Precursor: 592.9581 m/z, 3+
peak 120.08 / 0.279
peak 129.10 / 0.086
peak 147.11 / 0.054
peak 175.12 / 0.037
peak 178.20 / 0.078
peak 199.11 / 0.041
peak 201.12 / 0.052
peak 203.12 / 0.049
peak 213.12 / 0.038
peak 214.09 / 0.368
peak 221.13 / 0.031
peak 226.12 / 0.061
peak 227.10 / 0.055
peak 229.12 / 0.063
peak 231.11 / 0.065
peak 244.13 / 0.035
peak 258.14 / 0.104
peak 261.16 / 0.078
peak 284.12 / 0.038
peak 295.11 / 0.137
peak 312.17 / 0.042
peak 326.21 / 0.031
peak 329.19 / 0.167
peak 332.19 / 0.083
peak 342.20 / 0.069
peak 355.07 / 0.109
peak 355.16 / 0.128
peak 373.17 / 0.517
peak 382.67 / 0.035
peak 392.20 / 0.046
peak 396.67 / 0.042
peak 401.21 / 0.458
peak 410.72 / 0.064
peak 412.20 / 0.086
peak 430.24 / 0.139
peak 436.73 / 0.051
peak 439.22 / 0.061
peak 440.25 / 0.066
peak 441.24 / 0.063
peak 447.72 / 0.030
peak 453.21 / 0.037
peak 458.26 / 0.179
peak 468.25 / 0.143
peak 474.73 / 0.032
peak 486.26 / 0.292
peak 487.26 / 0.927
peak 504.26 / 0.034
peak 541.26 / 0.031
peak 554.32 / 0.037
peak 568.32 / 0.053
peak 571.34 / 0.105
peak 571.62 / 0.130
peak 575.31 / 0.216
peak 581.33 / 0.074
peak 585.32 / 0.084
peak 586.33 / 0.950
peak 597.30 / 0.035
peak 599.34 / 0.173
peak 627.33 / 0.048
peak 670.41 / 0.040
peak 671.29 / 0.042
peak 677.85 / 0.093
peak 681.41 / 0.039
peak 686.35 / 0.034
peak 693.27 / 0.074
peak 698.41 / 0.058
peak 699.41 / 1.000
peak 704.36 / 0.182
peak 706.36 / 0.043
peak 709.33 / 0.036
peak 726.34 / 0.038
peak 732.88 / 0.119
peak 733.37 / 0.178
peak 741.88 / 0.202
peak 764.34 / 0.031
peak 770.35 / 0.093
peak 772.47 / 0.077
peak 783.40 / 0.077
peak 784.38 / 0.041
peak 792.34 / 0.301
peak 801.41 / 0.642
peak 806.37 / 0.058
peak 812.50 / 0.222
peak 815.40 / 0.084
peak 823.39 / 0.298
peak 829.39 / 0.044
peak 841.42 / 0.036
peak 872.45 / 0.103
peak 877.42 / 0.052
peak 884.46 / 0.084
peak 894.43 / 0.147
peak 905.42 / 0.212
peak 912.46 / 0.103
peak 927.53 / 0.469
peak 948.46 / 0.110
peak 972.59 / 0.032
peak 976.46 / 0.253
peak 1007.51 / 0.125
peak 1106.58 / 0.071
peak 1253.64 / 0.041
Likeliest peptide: no confident match
Measured neutral mass: 1775.852 Da

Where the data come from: Species in the dataset: Homo sapiens and Rattus norvegicus. Sample conditions: strain: H9c2; material: cardiomyoblast cells, GFP-Trap eluate gel band; genotype: overexpression of human EGFP-G3BP1 (adenovirus); dose: MOI 50; time: 24 h after transduction; medium: DMEM with 10% fetal bovine serum; extract: GFP-Trap pull-down, in-gel trypsin digest; fraction: gel bands a-b (~79 kDa doublet). Protease for the digest: trypsin. MS/MS on Orbitrap Fusion Lumos, fragmentation by HCD.